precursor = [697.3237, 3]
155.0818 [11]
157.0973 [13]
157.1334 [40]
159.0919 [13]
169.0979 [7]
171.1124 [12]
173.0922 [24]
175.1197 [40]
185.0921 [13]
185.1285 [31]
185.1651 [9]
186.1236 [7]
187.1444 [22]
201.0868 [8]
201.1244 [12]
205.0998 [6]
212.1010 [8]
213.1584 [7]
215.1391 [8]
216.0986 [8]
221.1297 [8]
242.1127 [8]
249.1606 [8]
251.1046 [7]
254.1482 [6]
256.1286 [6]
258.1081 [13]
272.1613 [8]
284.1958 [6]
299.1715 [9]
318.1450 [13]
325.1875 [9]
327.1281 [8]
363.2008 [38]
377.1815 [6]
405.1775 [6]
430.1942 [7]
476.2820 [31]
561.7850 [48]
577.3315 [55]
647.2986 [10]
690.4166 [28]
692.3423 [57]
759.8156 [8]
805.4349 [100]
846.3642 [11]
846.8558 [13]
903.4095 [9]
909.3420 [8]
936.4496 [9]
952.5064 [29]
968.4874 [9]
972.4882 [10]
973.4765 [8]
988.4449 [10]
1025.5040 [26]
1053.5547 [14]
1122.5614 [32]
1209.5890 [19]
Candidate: KEDYDEEQTFDLTISTR [near certain]
Modifications: none
Precursor error: +0.2 ppm
Matched intensity: 35%
Backbone bonds with an ion: 9 of 16
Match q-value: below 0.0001
Protein: Outer membrane protein assembly factor BamA (bamA, A1B971)
Species: Paracoccus denitrificans
Observed mass: 2088.949 Da
Order not shown by the fragments: K1-E7, S15-T16
Peak annotations: {"805.43": "y7", "577.33": "y5", "175.12": "y1", "363.20": "y3", "476.28": "y4", "952.51": "y8", "690.42": "y6", "1053.55": "y9", "909.34": "b7", "377.18": "int. QTF"}

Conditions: Sampled organism(s): Paracoccus denitrificans PD1222. Conditions of this sample: strain: PD1222; material: cells; time: mid-exponential phase; extract: SDS lysate, tryptic peptides (SP3). Protease: trypsin. MS instrument: Q Exactive.